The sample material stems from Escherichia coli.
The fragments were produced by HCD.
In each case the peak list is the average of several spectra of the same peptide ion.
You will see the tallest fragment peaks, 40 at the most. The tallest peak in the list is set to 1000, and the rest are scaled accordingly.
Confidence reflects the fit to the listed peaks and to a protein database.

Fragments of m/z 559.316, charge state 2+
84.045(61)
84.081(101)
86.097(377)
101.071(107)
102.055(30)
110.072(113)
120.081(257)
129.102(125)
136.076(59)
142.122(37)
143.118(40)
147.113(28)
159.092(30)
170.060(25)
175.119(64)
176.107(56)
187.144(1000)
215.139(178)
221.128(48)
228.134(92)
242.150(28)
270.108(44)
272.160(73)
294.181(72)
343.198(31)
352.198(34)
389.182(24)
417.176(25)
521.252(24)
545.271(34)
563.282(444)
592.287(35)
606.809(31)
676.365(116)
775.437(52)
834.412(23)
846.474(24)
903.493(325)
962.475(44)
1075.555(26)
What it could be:
1. TIGAVLPGDFK [high]
Modifications: none
Elemental formula: C52H84N12O15
Protein: Phenylalanine--tRNA ligase beta subunit (pheT, P07395)
Species: Escherichia coli
Ions assigned: 147.11 -> y1 | 294.18 -> y2 | 563.28 -> y5 | 676.37 -> y6 | 775.44 -> y7 | 846.47 -> y8 | 903.49 -> y9 | 215.14 -> b2 | 272.16 -> b3 | 343.20 -> b4 | 129.10 -> y1-18 | 545.27 -> y5-18 | 187.14 -> a2 | 228.13 -> internal GAV | 242.15 -> internal IGA | 270.11 -> internal PGD | 417.18 -> internal PGDF | 84.08 -> Imm-K-17 | 86.10 -> Imm-L/I | 120.08 -> Imm-F